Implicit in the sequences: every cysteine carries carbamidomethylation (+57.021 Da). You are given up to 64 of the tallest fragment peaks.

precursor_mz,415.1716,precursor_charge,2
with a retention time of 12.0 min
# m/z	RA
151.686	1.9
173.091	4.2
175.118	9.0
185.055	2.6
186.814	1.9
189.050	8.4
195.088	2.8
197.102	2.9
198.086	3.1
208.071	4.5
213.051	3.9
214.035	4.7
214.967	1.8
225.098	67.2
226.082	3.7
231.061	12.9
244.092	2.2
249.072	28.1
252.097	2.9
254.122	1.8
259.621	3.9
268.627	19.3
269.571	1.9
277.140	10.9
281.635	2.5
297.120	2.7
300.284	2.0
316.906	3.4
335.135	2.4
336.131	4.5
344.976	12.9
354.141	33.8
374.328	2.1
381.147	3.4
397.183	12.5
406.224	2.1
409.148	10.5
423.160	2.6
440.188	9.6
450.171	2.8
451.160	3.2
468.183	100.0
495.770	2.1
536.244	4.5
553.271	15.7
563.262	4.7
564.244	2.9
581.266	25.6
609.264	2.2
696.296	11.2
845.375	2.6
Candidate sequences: {"SHENIDD": "very strong"}
Modified residues: none
Molecular formula: C32H48N10O16
Error: +4.4 ppm
Share of listed intensity explained: 67%
Bond coverage: 5 of 6
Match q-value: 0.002
Observed mass: 828.329 Da
Fragment annotation: {"249.072": "y2", "225.098": "b2", "354.141": "b3", "468.183": "b4", "581.266": "b5", "696.296": "b6", "231.061": "y2-H2O", "336.131": "b3-H2O", "450.171": "b4-H2O", "451.160": "b4-NH3", "226.082": "b4-NH3^2", "563.262": "b5-H2O", "564.244": "b5-NH3", "197.102": "a2", "440.188": "a4", "553.271": "a5", "244.092": "internal EN"}

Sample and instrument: The biological source of the sample is Arabidopsis thaliana. Freeze-dried seeds extracted in Tris/sucrose/KCl/MgCl2 buffer with cycloheximide and chloramphenicol; chloroform/methanol precipitation; tryptic digest; Oasis HLB SPE cleanup; nanoAcquity 2-D UPLC coupled to Q Exactive HF. The sample: strain: Columbia-0; material: germinating seeds; genotype: wild type; extract: total protein, chloroform/methanol precipitation, tryptic digest. Proteolysis: trypsin. Instrument: Q Exactive HF; fragmentation: HCD.